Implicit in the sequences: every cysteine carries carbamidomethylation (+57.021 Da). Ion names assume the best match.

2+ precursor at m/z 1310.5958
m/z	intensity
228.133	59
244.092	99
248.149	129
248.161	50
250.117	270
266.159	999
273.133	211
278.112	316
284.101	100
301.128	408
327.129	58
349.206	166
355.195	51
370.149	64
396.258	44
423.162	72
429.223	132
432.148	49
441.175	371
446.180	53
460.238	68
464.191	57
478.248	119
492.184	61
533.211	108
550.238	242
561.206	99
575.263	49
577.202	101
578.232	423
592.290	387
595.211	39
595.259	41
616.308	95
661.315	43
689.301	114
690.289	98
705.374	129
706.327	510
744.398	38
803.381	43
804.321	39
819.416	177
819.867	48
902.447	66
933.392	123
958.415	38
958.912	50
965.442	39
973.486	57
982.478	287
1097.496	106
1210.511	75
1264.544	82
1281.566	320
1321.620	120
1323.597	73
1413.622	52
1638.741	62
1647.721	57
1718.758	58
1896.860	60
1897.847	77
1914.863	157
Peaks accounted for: y2 +TK 248.161, y3 +T 349.206, y4 +E 478.248, y5 +N 592.290, y6 +I 705.374, y7 +N 819.416, y8 +Y 982.478, y9 +D 1097.496, y11 +NW(ox) 1413.622, y13 +SF 1647.721, y14 +A 1718.758, y16 +PV 1914.863, b2 +NY 278.112, b3 +Y 441.175, b4 +H 578.232, b5 +K 706.327, b6 +P 803.381, b7 +V 902.447, b8 +A 973.486, b11 +SFN 1321.620, b11++ 661.315, b13++ +W(ox)D 819.867, b15++ +YN 958.415, y4-H2O 460.238, y5-NH3 575.263, y10-H2O 1281.566, y16-H2O 1896.860, b3-H2O 423.162, b4-NH3 561.206, b5-NH3 689.301, a2 250.117, a4 550.238, internal-NI 228.133, internal-NE 244.092, internal-HK 266.159, internal-YH-CO 273.133, internal-YH 301.128, internal-YY 327.129, internal-PVAS 355.195, internal-KPVA 396.258, internal-YHK 429.223, internal-NW(ox)D 432.148, internal-YYH 464.191, internal-NW(ox)DY 595.211, internal-PVASFN 616.308, b15++ isotope 958.912
Call: NYYHKPVASFNW(ox)DYNINETTK
Confidence: 90%
Close rivals: none close
Mods: oxidation on W12
Formula: C120H166N30O37
Calculated monoisotopic mass: 2619.2030 Da
Mass error: -9.9 ppm
Matched intensity: 84%
Bond coverage: 17 of 20
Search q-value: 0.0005
Species: Flavobacterium johnsoniae
Neutral mass: 2619.177 Da

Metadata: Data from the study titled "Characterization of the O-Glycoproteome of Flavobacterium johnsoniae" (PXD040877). The biological material was derived from Flavobacterium johnsoniae UW101. Enzyme used for proteolysis: trypsin. Mass spectrometer: Orbitrap Fusion Lumos.